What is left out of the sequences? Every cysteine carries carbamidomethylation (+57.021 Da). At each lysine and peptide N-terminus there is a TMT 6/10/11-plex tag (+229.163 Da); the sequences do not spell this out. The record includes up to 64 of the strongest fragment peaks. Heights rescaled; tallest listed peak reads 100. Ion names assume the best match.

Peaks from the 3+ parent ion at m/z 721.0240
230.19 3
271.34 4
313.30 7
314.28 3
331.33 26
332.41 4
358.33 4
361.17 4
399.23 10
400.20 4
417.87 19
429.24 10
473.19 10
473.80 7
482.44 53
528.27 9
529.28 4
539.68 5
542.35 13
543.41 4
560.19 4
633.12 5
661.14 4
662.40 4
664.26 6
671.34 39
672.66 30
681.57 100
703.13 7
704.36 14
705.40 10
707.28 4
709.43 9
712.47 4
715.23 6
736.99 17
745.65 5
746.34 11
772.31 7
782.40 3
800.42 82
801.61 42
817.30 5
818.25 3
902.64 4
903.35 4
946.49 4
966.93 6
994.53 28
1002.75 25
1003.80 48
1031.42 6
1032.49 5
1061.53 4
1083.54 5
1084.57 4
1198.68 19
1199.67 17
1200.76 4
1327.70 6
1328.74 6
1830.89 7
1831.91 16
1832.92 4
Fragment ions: y2 at 331.33, y6 2+ at 361.17, y7 2+ at 417.87, y8 2+ at 482.44, y9 2+ at 539.68, y11 2+ at 681.57, y12 2+ at 746.34, y15 2+ at 902.64, b2 at 358.33, b3 at 429.24, b4 at 542.35, b5 at 671.34, b6 at 800.42, b8 at 1083.54, b9 at 1198.68, b10 at 1327.70, b15 at 1830.89, y2-H2O at 313.30, y4-NH3 at 560.19, y6-NH3 at 704.36, y7-NH3 at 817.30, y8-NH3 at 946.49, y8-H2O 2+ at 473.19, y9-NH3 at 1061.53, y12-H2O 2+ at 736.99, b6-H2O at 782.40, y11-H2O 2+ or y11-NH3 2+ at 672.66, p-H2O 3+ at 715.23, b4 iso1 at 543.41, b6 iso1 at 801.61, b8 iso1 at 1084.57, b9 iso1 at 1199.67, b10 iso1 at 1328.74
Sequence: GAALEEPWDELGSMDRR
ID confidence: secure, 99%
Chemical formula: C89[13C]4H146N25[15N]O31S
Matched intensity: 69%
Backbone bonds with an ion: 10 of 16
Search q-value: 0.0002
Source protein: Alpha-actinin A (PAPYR_10900, A0ABQ8U4V7)
Location: 1115-1131
Protein's organism: Paratrimastix pyriformis
Observed mass: 2160.050 Da

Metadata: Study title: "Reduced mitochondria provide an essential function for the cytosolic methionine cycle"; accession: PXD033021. The sample was obtained from Paratrimastix pyriformis. Recorded for this sample: material: cells; tmt channels: differential centrifugation subcellular fractions (LOPIT). The sample was digested using trypsin. The instrument in this experiment was Orbitrap Fusion; ions were fragmented by CID. Fragment tolerance: 0.5 m/z.